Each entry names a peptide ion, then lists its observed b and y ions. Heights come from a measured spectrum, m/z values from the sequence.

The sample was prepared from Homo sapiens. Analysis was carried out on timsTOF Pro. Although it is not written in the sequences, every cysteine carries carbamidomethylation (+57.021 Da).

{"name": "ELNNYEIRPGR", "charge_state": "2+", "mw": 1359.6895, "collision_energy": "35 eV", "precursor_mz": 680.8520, "mass": [329.193, 485.294, 598.378, 727.421, 763.326, 876.410, 1004.527, 1032.511, 1118.570], "RelativeIntensity": [86, 91, 53, 48, 100, 59, 72, 49, 87], "assignment": ["y3", "y4", "y5", "y6", "b6", "b7", "y8", "b8", "y9"]}

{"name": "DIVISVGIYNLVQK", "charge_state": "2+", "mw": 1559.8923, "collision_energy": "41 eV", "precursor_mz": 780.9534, "mass": [229.118, 275.171, 328.187, 374.240, 441.271, 487.324, 528.303, 601.367, 764.430, 797.477, 877.514, 934.536, 960.540, 1033.604, 1120.636, 1233.720], "RelativeIntensity": [71, 26, 24, 50, 25, 18, 21, 26, 13, 23, 10, 100, 18, 12, 35, 22], "assignment": ["b2", "y2", "b3", "y3", "b4", "y4", "b5", "y5", "y6", "b8", "y7", "y8", "b9", "y9", "y10", "y11"]}

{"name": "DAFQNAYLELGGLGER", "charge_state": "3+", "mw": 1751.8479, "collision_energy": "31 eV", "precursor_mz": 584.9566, "mass": [361.183, 474.267, 531.289, 576.241, 588.310, 589.314, 647.278, 701.394, 810.342, 830.437, 923.426, 943.521, 1052.468], "RelativeIntensity": [15, 15, 7, 13, 100, 16, 14, 17, 11, 8, 22, 14, 5], "assignment": ["y3", "y4", "y5", "b5", "y6", "y11(2+)", "b6", "y7", "b7", "y8", "b8", "y9", "b9"]}

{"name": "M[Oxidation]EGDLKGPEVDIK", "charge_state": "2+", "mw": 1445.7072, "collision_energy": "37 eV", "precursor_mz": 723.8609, "mass": [375.224, 690.313, 757.409, 1170.636, 1187.525], "RelativeIntensity": [91, 67, 100, 50, 58], "assignment": ["y3", "b6", "y7", "y11", "b11"]}

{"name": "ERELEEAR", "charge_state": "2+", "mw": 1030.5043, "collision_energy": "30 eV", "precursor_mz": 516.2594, "mass": [246.156, 286.151, 415.194, 528.278, 617.325, 657.320, 746.368, 786.363, 857.400], "RelativeIntensity": [80, 81, 59, 96, 65, 82, 58, 100, 32], "assignment": ["y2", "b2", "b3", "b4", "y5", "b5", "y6", "b6", "b7"]}

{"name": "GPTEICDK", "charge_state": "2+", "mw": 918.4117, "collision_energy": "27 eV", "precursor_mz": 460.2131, "mass": [256.129, 262.140, 422.170, 535.254, 664.297, 765.345], "RelativeIntensity": [6, 37, 75, 62, 100, 35], "assignment": ["b3", "y2", "y3", "y4", "y5", "y6"]}

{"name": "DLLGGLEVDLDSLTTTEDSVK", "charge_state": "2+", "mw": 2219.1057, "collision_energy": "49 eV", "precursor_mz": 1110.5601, "mass": [342.202, 448.240, 456.245, 569.329, 577.283, 678.330, 698.372, 779.378, 797.440, 880.426, 912.467, 993.510, 1080.542, 1195.569, 1227.610, 1423.680], "RelativeIntensity": [91, 33, 100, 79, 54, 63, 56, 37, 50, 56, 46, 28, 39, 34, 17, 57], "assignment": ["b3", "y4", "b5", "b6", "y5", "y6", "b7", "y7", "b8", "y8", "b9", "y9", "y10", "y11", "b12", "y13"]}

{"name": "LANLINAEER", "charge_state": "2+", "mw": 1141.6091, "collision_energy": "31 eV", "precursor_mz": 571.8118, "mass": [299.171, 304.162, 412.255, 433.204, 504.241, 525.340, 618.284, 731.368, 844.452, 958.495, 1029.532], "RelativeIntensity": [16, 25, 16, 31, 74, 26, 100, 67, 38, 29, 21], "assignment": ["b3", "y2", "b4", "y3", "y4", "b5", "y5", "y6", "y7", "y8", "y9"]}

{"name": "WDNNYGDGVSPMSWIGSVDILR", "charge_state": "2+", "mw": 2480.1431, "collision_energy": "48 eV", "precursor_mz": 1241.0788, "mass": [416.156, 516.314, 530.199, 615.382, 693.263, 702.414, 759.436, 865.311, 872.520, 1021.401, 1058.599, 1108.433, 1336.526, 1373.725, 1460.757], "RelativeIntensity": [53, 49, 28, 24, 100, 57, 28, 21, 42, 93, 37, 40, 18, 13, 28], "assignment": ["b3", "y4", "b4", "y5", "b5", "y6", "y7", "b7", "y8", "b9", "y9", "b10", "b12", "y12", "y13"]}

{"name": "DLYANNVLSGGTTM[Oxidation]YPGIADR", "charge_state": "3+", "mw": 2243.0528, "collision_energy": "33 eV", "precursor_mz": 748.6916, "mass": [361.183, 392.182, 531.289, 628.341, 671.309, 691.305, 790.373, 791.405, 891.428, 990.489, 1039.488, 1454.694], "RelativeIntensity": [70, 60, 46, 88, 100, 42, 59, 40, 25, 16, 37, 8], "assignment": ["y3", "b3", "y5", "y6", "y13(2+)", "b6", "b7", "y7", "y17(2+)", "b9", "y9", "y14"]}

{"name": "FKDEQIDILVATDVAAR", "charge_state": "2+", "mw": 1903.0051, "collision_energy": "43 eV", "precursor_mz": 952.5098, "mass": [520.240, 632.336, 648.299, 703.373, 761.383, 802.442, 876.410, 915.526, 989.494, 1028.610, 1102.578, 1143.637, 1201.646, 1256.721, 1628.849], "RelativeIntensity": [99, 100, 13, 94, 64, 96, 40, 45, 73, 74, 73, 74, 79, 85, 62], "assignment": ["b4", "y6", "b5", "y7", "b6", "y8", "b7", "y9", "b8", "y10", "b9", "y11", "b10", "y12", "y15"]}